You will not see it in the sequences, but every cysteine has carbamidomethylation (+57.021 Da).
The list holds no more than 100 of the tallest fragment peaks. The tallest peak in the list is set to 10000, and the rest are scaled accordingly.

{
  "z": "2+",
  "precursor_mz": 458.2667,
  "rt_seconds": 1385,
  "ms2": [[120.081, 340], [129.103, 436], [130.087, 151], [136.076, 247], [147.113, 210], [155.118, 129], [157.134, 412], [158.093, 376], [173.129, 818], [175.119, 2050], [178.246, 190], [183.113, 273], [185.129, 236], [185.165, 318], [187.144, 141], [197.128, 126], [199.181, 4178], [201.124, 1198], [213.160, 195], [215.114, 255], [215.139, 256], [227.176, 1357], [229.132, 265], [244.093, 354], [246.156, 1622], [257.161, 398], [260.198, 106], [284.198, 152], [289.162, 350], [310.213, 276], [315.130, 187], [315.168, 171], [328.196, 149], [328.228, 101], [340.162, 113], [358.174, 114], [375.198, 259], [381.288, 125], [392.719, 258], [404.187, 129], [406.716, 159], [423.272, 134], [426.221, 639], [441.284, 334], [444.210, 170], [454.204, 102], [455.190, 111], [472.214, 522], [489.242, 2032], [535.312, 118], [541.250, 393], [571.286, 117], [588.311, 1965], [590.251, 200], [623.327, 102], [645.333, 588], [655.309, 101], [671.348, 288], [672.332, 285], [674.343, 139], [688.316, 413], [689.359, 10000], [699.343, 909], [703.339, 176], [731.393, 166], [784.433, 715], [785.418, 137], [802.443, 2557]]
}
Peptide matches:
* ILTVNEAR (0.99)
Modified residues: none
Formula: C39H70N12O13
Backbone bonds with an ion: 7 of 7
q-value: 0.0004
Marked peaks: y1 (175.119), y2 (246.156), y3 (375.198), y4 (489.242), y5 (588.311), y6 (689.359), y7 (802.443), b2 (227.176), y1-NH3 (158.093), y2-NH3 (229.132), y3-NH3 (358.174), y4-NH3 (472.214), y5-NH3 (571.286), y6-H2O (671.348), y6-NH3 (672.332), y7-H2O (784.433), y7-NH3 (785.418), y7-H2O 2+ (392.719), b3-H2O (310.213), a2 (199.181), int(TV-CO) (173.129), int(TV-H2O) (183.113), int(LT-CO) (187.144), int(LT-H2O) (197.128), int(TV) (201.124), int(LT) (215.139), int(NE) (244.093), int(NEA) (315.130), int(TVN) (315.168), int(TVNE) (444.210)

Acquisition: Sample origin: Moorella thermoacetica ATCC 39073. Experimental condition: strain: ATCC 39073. The digest was prepared with trypsin. Which instrument and fragmentation? Orbitrap Fusion Lumos and HCD.